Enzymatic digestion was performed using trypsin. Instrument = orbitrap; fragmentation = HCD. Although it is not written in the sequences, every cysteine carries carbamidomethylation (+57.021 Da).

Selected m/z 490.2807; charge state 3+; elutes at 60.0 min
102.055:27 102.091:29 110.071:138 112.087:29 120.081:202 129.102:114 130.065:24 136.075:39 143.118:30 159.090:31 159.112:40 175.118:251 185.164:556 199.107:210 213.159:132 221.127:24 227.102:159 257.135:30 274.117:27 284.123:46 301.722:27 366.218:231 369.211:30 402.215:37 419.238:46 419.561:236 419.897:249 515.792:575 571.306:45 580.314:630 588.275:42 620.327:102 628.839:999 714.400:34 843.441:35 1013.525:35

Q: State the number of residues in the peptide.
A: Number of residues: 13.

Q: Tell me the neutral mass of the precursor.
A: 1467.820 Da, from (m/z − 1.00728) × 3.

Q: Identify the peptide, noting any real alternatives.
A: LVPEGIEGRVPFR - 99%

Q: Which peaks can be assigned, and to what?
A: {"628.84": "y11++", "580.31": "y10++", "515.79": "y9++", "185.16": "a2", "175.12": "y1", "419.90": "y11+++ 13C", "419.56": "y11+++", "366.22": "y6++", "199.11": "PE-CO internal", "120.08": "F immonium", "227.10": "PE internal", "213.16": "b2", "620.33": "y11-NH3++", "419.24": "y3", "284.12": "PEG internal", "571.31": "y10-H2O++", "402.22": "y3-NH3", "843.44": "y7-NH3", "714.40": "y6-NH3", "112.09": "R-NH3 immonium", "102.06": "E immonium"}